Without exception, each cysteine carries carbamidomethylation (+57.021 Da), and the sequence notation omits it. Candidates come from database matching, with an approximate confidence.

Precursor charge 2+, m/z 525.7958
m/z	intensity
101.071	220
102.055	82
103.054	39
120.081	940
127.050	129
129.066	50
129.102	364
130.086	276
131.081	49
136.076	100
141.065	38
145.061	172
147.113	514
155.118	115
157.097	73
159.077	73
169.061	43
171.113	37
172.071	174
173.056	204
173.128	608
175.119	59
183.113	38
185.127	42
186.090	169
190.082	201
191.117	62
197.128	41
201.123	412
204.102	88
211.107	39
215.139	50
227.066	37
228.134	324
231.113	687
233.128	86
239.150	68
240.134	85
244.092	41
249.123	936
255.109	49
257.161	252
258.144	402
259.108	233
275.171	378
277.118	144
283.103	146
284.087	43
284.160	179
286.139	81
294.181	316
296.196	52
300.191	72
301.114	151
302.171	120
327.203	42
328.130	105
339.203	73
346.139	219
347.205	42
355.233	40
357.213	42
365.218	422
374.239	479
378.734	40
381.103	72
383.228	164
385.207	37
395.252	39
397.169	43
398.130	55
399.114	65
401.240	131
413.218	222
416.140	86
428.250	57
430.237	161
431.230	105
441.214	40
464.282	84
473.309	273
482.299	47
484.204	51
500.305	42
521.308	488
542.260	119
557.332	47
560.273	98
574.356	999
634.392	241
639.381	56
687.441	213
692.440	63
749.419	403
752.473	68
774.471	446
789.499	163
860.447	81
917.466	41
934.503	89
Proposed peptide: EFSITVVQK
Certainty: 99%
Formula: C48H79N11O15; Precursor mass error: +1.3 ppm; Cleavages seen: 7 of 8; From protein: Fc receptor-like A (FCRLA, Q7L513); Species: Homo sapiens
Annotated peaks: 101.071 (imm. Q), 102.055 (a1), 120.081 (imm. F), 129.102 (y1-H2O), 130.086 (y1-NH3), 147.113 (y1), 249.123 (a2), 257.161 (y2-H2O), 258.144 (y2-NH3), 259.108 (b2-H2O), 275.171 (y2), 277.118 (b2), 284.160 (internal-SIT-H2O), 300.191 (internal-TVV), 302.171 (internal-SIT), 327.203 (internal-VVQ), 346.139 (b3-H2O), 357.213 (y3-NH3), 374.239 (y3), 378.734 (y7-H2O 2+), 401.240 (internal-SITV), 428.250 (internal-TVVQ), 473.309 (y4), 557.332 (y5-NH3), 560.273 (b5-H2O), 574.356 (y5), 687.441 (y6), 774.471 (y7)

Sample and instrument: The origin of the sample is Homo sapiens. Recorded for this sample: material: formalin-fixed paraffin-embedded tumor tissue; clinical group: diffuse large B-cell lymphoma; mixed: patient tumor and super-SILAC cell line standard; extract: tryptic peptides, strong anion exchange fractionation. Protein cleavage by trypsin. How were the ions fragmented? By HCD.